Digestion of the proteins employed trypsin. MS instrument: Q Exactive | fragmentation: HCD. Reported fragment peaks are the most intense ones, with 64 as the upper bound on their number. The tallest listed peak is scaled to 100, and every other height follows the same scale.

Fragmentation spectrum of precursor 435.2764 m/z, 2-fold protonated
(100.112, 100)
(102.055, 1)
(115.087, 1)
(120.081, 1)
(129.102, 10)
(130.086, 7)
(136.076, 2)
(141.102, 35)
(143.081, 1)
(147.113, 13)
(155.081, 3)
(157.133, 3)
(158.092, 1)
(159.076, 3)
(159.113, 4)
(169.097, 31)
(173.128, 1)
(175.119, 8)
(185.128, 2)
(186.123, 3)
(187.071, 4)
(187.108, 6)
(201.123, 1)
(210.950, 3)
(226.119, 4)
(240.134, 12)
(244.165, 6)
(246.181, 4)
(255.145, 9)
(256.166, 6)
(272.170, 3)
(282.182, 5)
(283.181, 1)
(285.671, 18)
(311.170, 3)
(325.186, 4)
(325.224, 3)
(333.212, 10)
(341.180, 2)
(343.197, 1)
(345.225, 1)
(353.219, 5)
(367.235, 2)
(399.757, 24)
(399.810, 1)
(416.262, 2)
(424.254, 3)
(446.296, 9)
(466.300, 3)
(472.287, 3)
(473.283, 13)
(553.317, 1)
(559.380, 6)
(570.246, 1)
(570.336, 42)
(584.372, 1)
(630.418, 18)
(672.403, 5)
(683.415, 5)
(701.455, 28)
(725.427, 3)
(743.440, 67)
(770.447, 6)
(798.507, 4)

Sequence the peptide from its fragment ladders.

The 2+ precursor ion, m/z 435.2764, has neutral mass 868.538 Da.

y ladder (C-terminus first), start = water + proton (19.018):
y1 147.113: +128.095 = K
y2 246.181: +99.068 = V
y3 333.212: +87.031 = S
y4 446.296: +113.084 = L/I
y5 559.380: +113.084 = L/I
y6 630.418: +71.038 = A
y7 701.455: +71.037 = A
y8 798.507: +97.052 = P
The whole peptide (MH+) lies 71.04 above the last y ion, matching A

b series, read from the N-terminus, starting from a proton (1.007):
b2 169.097: +168.090 = possibly A + P
b3 240.134: +71.037 = A
b4 311.170: +71.036 = A
b5 424.254: +113.084 = L/I

The match is the peptide APAAIISVK. Its calculated mass is 868.538 Da. The mass differences alone cannot distinguish L from I.

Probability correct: 99%
Explained peaks:
141.102 → a2
169.097 → b2
701.455 → y7
399.757 → y8²⁺
630.418 → y6
147.113 → y1
240.134 → b3
129.102 → y1-H2O
333.212 → y3
446.296 → y4
130.086 → y1-NH3
559.380 → y5
256.166 → AAI internal
353.219 → PAAI internal
246.181 → y2
798.507 → y8
311.170 → b4
424.254 → b5
466.300 → PAAII internal